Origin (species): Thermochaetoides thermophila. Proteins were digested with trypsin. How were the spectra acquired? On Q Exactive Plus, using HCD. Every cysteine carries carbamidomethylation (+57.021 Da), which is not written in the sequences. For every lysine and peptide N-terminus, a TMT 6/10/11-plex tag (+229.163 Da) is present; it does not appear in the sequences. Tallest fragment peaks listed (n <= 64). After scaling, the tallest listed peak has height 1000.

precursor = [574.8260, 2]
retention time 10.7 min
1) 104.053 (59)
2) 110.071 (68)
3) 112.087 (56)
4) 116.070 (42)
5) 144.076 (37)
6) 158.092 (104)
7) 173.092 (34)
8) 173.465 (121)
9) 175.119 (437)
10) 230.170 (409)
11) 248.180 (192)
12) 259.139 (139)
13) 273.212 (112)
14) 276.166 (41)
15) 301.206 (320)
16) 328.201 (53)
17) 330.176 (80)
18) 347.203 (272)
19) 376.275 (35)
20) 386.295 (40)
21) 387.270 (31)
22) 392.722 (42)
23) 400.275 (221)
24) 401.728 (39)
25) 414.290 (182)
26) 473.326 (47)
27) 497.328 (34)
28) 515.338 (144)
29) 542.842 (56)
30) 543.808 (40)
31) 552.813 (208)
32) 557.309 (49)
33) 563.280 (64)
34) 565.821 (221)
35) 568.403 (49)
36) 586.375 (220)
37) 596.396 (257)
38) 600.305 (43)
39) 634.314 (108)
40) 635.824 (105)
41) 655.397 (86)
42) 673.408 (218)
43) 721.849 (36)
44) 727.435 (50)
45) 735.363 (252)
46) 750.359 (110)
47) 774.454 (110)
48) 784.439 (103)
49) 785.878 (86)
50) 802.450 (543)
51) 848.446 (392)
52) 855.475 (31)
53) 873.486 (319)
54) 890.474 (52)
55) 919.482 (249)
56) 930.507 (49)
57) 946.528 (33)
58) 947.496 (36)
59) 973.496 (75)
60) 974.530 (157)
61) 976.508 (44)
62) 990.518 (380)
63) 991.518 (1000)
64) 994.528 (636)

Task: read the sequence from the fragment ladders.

Precursor m/z = 574.8260, charge = 2+, neutral mass = 1147.637 Da.

Starting from water plus a proton (19.018), the y series reads from the C-terminus:
y1 175.119: +156.101 = R
y2 276.166: +101.047 = T
y3 347.203: +71.037 = A
y5 563.280: +216.077 = possibly D + T, or E + S
y6 634.314: +71.034 = A
y7 735.363: +101.049 = T
y8 848.446: +113.083 = L/I
From: last y ion; to: whole peptide (MH+); difference: 300.20 = A with the terminal +229.16

b ladder (N-terminus first), start = proton (1.007):
b1 301.206: +300.199 = A with the terminal +229.16
b2 414.290: +113.084 = L/I
b3 515.338: +101.048 = T
b4 586.375: +71.037 = A
b5 673.408: +87.033 = S
b6 802.450: +129.042 = E
b7 873.486: +71.036 = A
b8 974.530: +101.044 = T
How far from the last b ion to MH+ minus water? 156.10 = R

So the match is ALTASEATR, and its mass works out to 1147.640 Da. The steps do not tell L from I, so the letters chosen there are not shown by the ladders.

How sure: 99%
What each peak is:
175.119  y1
276.166  y2
347.203  y3
563.280  y5
634.314  y6
735.363  y7
848.446  y8
301.206  b1
414.290  b2
515.338  b3
586.375  b4
673.408  b5
802.450  b6
873.486  b7
974.530  b8
158.092  y1-NH3
259.139  y2-NH3
330.176  y3-NH3
497.328  b3-H2O
655.397  b5-H2O
784.439  b6-H2O
855.475  b7-H2O
273.212  a1
386.295  a2
774.454  a6
565.821  prec-H2O++
173.092  int(TA)
112.087  imm(R-NH3)
230.170  cleaved tag